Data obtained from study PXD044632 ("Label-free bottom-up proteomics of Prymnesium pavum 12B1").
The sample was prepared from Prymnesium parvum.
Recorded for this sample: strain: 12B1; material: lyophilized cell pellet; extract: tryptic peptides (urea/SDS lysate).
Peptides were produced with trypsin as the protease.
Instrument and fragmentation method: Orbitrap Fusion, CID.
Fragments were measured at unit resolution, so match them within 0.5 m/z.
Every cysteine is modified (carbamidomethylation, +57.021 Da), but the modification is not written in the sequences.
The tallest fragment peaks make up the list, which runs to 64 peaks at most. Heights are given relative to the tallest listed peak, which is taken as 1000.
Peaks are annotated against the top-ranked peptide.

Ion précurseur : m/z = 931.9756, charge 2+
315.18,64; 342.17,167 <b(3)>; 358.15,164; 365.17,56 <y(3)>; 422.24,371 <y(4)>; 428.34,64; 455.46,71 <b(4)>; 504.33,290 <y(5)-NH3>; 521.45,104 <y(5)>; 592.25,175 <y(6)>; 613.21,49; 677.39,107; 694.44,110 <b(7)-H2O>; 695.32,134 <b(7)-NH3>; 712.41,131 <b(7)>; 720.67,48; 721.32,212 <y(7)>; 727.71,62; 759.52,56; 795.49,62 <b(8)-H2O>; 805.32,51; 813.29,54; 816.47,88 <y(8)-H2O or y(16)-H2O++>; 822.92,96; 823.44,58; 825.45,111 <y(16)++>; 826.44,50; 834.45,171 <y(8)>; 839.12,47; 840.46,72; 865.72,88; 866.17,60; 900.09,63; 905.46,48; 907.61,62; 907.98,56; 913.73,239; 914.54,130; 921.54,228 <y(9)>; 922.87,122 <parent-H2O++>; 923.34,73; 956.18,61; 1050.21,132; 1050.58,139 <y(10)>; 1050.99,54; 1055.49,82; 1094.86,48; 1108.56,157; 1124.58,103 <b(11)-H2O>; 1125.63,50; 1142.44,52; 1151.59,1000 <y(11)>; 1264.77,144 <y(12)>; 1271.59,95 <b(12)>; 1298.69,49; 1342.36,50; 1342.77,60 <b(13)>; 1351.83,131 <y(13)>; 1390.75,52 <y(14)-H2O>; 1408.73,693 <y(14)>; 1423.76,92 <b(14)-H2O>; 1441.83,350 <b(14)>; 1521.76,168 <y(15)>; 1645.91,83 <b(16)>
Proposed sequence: VNQIGSITESIEAVGM[Oxidation]AK
Est. probability: 99%
Also possible: none found
PTMs: oxidation on M16
Chemical formula: C78H135N21O29S
Calculated monoisotopic mass: 1861.9455 Da
Share of listed intensity explained: 69%
From protein: phosphopyruvate hydratase (AB1Y20_011702, A0AB34IJ96)
Protein positions: 356-373
Measured neutral mass: 1861.937 Da
Order taken from the database: V1-N2, A17-K18